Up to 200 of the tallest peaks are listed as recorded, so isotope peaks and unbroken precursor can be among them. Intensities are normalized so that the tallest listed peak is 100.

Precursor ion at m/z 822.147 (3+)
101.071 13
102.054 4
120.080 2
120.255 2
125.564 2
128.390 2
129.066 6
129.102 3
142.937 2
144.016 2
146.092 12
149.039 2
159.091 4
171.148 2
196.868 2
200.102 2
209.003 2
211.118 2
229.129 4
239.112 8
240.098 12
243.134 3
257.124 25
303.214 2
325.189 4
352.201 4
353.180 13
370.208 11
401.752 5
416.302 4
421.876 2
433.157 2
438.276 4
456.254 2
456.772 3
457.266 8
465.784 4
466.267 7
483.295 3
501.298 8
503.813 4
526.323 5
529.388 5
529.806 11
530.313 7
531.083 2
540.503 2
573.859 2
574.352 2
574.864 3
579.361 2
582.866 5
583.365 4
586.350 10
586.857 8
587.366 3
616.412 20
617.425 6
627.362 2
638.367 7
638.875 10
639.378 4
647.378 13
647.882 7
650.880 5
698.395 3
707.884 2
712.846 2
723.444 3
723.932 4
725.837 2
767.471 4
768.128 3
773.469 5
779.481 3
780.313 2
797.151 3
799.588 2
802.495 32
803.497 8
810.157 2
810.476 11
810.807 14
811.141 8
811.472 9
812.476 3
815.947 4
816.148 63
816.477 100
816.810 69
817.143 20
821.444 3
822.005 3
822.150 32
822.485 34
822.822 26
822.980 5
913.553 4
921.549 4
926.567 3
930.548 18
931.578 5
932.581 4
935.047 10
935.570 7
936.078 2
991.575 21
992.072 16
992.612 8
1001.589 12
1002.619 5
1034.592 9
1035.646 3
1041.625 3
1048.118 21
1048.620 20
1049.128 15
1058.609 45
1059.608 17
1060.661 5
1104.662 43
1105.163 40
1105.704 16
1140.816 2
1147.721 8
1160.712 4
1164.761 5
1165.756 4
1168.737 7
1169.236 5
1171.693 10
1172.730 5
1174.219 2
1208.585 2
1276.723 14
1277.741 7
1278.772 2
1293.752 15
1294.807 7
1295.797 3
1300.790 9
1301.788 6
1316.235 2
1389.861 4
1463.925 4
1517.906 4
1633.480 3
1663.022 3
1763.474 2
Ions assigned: 101.071 a(1), 102.054 Imm-E, 129.066 internal GA, 129.102 y(1)-H2O, 159.091 Imm-W, 200.102 internal AQ, 229.129 a(2), 239.112 b(2)-H2O, 240.098 b(2)-NH3, 243.134 internal LE, 257.124 b(2), 303.214 y(2), 352.201 b(3)-H2O, 353.180 b(3)-NH3, 370.208 b(3), 401.752 y(6)^2+, 416.302 y(3), 456.254 internal LARD, 456.772 y(7)-H2O^2+, 457.266 y(7)-NH3^2+, 465.784 y(7)^2+, 466.267 b(4)-NH3, 483.295 b(4), 501.298 y(8)^2+, 526.323 b(9)^2+, 529.388 y(4), 529.806 y(9)^2+, 530.313 y(9)^2+ M+1, 573.859 b(10)-H2O^2+, 574.352 b(10)-NH3^2+, 579.361 b(5)-NH3, 582.866 b(10)^2+, 583.365 b(10)^2+ M+1, 586.350 y(10)^2+, 586.857 y(10)^2+ M+1, 616.412 y(5), 638.367 b(11)-H2O^2+, 638.875 b(11)-NH3^2+, 639.378 b(11)-NH3^2+ M+1, 647.378 b(11)^2+, 647.882 b(11)^2+ M+1, 650.880 y(11)^2+, 698.395 y(12)-H2O^2+, 723.932 b(13)-NH3^2+, 802.495 y(6), 803.497 y(6) M+1, 816.148 parent-H2O^3+, 816.477 parent-H2O^3+ M+1, 816.810 parent-H2O^3+ M+2, 817.143 parent-H2O^3+ M+3, 822.150 parent^3+, 822.485 parent^3+ M+1, 822.822 parent^3+ M+2, 930.548 y(7), 935.047 y(16)^2+, 991.575 y(17)^2+, 992.072 y(17)^2+ M+1, 1001.589 y(8), 1034.592 b(9)-NH3, 1048.118 y(18)^2+, 1048.620 y(18)^2+ M+1, 1049.128 y(18)^2+ M+2, 1058.609 y(9), 1059.608 y(9) M+1, 1104.662 y(19)^2+, 1105.163 y(19)^2+ M+1, 1171.693 y(10), 1276.723 b(11)-NH3, 1293.752 b(11)
Peptide call: QQLILARDILEIGAQWSILRK (99%)
Mods: none
Formula: C112H190N32O30
Bonds covered: 15 of 20
Organism: Homo sapiens

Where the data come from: The sample material stems from Homo sapiens. Proteolysis was carried out with trypsin. Fragmentation | HCD.